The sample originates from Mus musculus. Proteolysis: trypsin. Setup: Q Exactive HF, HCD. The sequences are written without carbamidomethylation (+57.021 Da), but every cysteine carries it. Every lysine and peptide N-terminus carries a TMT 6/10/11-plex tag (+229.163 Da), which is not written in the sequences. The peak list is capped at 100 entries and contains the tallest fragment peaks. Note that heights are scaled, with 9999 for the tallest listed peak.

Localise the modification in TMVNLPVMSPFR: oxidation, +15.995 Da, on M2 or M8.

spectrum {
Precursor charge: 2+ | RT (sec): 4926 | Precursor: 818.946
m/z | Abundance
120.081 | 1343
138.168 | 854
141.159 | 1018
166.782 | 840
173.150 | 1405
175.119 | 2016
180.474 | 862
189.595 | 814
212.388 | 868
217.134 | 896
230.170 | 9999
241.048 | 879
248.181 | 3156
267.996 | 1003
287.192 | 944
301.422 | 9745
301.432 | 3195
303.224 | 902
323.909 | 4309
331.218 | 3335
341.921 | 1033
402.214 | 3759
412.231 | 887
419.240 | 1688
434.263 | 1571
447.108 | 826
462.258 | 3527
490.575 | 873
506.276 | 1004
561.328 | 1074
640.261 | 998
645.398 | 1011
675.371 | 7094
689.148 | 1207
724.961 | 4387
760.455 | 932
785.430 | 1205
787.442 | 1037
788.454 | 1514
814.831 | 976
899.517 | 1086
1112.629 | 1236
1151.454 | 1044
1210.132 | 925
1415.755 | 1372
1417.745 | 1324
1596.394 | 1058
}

Supporting ion data: b2+ at 462.258, b4+ at 675.371 and b5+ at 788.454. Fit: M8, not M2. It sits on M8: TMVNLPVM(+15.99)SPFR.

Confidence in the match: 99%
Assigned peaks:
120.081,imm. F
175.119,y1+
230.170,intact tag
303.224,a1+
331.218,b1+
402.214,y3-NH3+
419.240,y3+
434.263,a2+
462.258,b2+
506.276,y4+
561.328,b3+
675.371,b4+
760.455,a5+
785.430,y7-CH4SO+
788.454,b5+